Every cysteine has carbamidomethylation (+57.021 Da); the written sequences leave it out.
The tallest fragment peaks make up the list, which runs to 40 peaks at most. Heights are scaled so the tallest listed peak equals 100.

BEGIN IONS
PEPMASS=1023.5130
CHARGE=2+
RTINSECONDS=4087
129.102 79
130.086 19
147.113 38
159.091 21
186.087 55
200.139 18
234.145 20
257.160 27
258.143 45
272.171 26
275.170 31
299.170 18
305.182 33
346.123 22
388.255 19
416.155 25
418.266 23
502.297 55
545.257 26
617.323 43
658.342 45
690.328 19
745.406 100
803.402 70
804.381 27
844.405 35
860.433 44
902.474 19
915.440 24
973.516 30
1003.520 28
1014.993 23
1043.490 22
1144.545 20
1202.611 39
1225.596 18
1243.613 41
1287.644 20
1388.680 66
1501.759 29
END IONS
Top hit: KASEELGEAQTVWDNLQK
Confidence in the match: 90%
Modified residues: none
Formula: C88H140N24O32
Mass error: +2.4 ppm
Matched intensity: 69%
Backbone bonds with an ion: 13 of 17
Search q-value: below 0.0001
Source protein: Synaptonemal complex central element protein 1 (Syce1, Q9D495)
Residues: 71-88
Observed mass: 2045.011 Da
Order taken from the database: K1-A2, S3-E5, G7-E8
Peaks accounted for: 129.102 [y1-H2O], 803.402 [y6], 1388.680 [y12], 502.297 [y4], 258.143 [y2-NH3], 658.342 [b6], 617.323 [y5], 1243.613 [b12], 1202.611 [y10], 147.113 [y1], 844.405 [b8], 275.170 [y2], 1501.759 [y13], 1003.520 [y8], 257.160 [y2-H2O], 545.257 [b5], 416.155 [WDN internal], 915.440 [b9], 1014.993 [p-NH3++], 1043.490 [b10], 346.123 [SEE internal], 159.091 [immonium W], 1144.545 [b11], 902.474 [y7], 130.086 [y1-NH3], 388.255 [y3], 200.139 [b2], 1225.596 [b12-H2O]
Further peaks fit a co-eluting peptide: GQLGSSNDWQLDPTELASK (2+), giving 186.087 [b2], 234.145 [y2], 299.170 [b3], 305.182 [y3], 418.266 [y4], 745.406 [y7], 860.433 [y8], 973.516 [y9]

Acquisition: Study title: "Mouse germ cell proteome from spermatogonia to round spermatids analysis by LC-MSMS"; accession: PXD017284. The sample analysed here came from Mus musculus. The sample: material: male germ cells; time: round spermatids; fraction: fraction 1. Cleaved with trypsin. MS/MS on Q Exactive HF, fragmentation by HCD.